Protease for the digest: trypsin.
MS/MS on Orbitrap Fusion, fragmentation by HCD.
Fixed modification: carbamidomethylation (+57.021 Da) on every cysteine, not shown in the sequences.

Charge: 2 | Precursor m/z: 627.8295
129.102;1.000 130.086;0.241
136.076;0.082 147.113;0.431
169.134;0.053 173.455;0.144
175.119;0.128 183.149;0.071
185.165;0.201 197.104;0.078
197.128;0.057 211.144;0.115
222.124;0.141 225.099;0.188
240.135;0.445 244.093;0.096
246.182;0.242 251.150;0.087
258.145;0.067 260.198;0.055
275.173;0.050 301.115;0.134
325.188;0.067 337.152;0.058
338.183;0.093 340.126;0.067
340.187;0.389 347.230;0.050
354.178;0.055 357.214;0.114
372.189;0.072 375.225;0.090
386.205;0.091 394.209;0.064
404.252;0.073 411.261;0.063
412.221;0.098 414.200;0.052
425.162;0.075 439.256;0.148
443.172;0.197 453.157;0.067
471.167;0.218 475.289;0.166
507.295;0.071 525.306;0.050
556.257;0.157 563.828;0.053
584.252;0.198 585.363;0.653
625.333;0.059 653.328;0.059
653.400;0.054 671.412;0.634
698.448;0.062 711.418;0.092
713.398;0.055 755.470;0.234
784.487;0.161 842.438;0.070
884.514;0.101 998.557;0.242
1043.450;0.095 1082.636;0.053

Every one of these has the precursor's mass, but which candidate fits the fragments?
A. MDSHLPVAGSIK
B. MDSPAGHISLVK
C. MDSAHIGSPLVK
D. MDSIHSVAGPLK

Answer: A

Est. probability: 99%
What each peak is: 129.102 = y1-H2O; 671.412 = y7; 240.135 = int GSI-H2O; 147.113 = y1; 130.086 = y1-NH3; 471.167 = b4; 584.252 = b5; 443.172 = a4; 475.289 = y5; 784.487 = y8; 556.257 = a5; 412.221 = int PVAGS; 338.183 = int SHL; 404.252 = y4; 258.145 = int GSI; 325.188 = int PVAG; 453.157 = b4-H2O; 340.126 = int DSH; 260.198 = y2; 653.400 = y7-H2O; 347.230 = y3; 525.306 = int PVAGSI